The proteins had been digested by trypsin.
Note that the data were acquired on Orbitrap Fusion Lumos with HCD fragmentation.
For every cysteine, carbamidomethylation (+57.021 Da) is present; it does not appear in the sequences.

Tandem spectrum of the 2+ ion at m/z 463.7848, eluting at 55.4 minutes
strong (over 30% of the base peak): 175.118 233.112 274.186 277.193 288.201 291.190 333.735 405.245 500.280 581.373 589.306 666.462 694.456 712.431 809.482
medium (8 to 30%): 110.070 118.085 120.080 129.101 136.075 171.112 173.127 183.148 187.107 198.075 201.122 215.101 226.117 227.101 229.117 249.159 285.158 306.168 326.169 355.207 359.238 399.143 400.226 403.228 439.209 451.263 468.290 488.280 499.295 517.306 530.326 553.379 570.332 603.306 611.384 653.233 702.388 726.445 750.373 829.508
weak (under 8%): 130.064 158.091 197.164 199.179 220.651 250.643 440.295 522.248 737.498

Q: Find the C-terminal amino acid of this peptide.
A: Valine, i.e. V.

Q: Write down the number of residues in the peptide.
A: The peptide has 8 residues.

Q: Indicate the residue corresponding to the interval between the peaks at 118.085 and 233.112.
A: It works out to 115.027, which fits aspartate (D) (residue mass 115.027).

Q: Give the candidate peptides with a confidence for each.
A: {"PTRLLLDV": "near certain"}

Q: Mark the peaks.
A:
118.09 → y1
233.11 → y2
829.51 → y7
355.21 → b3
468.29 → b4
581.37 → b5
291.19 → b5++
694.46 → b6
809.48 → b7
405.25 → b7++
215.10 → y2-H2O
451.26 → b4-NH3
171.11 → a2
440.30 → a4
553.38 → a5
666.46 → a6

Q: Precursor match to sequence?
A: The error is -5.0 ppm relative to the theoretical m/z of 463.7871.

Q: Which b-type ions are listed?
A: b3, b4, b5, b6 and b7.

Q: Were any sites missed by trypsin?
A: 1, located after R3.

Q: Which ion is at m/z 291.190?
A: m/z 291.190 is labelled b5++, which refers to the first 5 residues (PTRLL), charge 2+.